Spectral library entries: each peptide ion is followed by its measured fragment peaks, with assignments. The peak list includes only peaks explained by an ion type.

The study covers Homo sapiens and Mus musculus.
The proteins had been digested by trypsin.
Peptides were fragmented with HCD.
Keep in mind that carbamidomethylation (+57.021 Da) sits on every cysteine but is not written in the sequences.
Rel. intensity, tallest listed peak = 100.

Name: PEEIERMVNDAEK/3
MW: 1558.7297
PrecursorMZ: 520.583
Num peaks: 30
129.102 41 y1-H2O+
130.086 35 y1-NH3+
147.112 55 y1+
199.107 46 a2+
227.103 26 b2+
258.145 15 y2-H2O+
259.092 5 int. EE
276.155 13 y2+
301.114 4 int. NDA
347.192 22 y3+
356.144 9 b3+
377.690 6 b6++
443.211 4 b7++
481.740 5 y8++
492.740 4 b8++
514.580 6 p-H2O+++
546.262 5 y9++
549.763 5 b9++
576.264 7 y5+
598.274 6 b5+
602.803 14 y10++
607.278 27 b10++
658.321 11 y11-H2O++
667.324 61 y11++
722.838 18 y12-H2O++
731.845 100 y12++
754.373 4 b6+
806.369 5 y7+
885.416 4 b7+
1284.587 5 b11+
Confidence: very high